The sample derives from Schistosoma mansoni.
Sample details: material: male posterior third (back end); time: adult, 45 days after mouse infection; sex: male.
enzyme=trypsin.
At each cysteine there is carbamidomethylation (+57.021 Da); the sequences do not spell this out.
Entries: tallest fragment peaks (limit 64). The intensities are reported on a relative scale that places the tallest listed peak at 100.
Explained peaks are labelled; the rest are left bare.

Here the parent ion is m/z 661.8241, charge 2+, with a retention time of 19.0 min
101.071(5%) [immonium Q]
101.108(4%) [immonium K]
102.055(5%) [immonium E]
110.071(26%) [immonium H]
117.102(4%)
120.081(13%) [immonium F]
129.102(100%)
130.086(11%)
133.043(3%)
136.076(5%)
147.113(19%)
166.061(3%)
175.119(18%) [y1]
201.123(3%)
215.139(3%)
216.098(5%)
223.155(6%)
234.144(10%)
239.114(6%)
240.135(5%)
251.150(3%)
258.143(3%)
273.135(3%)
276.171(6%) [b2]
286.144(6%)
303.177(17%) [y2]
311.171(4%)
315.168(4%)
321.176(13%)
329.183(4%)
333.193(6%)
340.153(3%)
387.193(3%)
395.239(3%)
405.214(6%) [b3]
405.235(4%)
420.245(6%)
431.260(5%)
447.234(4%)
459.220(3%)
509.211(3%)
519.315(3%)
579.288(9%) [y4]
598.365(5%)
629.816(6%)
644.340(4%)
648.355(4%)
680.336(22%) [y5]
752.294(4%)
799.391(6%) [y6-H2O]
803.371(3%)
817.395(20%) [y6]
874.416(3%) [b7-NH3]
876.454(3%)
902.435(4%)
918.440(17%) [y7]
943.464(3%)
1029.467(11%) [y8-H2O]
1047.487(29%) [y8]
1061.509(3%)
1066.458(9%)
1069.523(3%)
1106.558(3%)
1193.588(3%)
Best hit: FKETHTFEQR
Assignment confidence: 0.90
Modified residues: none
Theoretical neutral mass: 1321.6415 Da
Precursor error: -5.9 ppm
Backbone bonds with an ion: 7 of 9
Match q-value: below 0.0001
Protein: Putative gaba(A) receptor-associated protein (G4VLS0)
Position in protein: 5-14
Taxon: Schistosoma mansoni
Precursor neutral mass: 1321.634 Da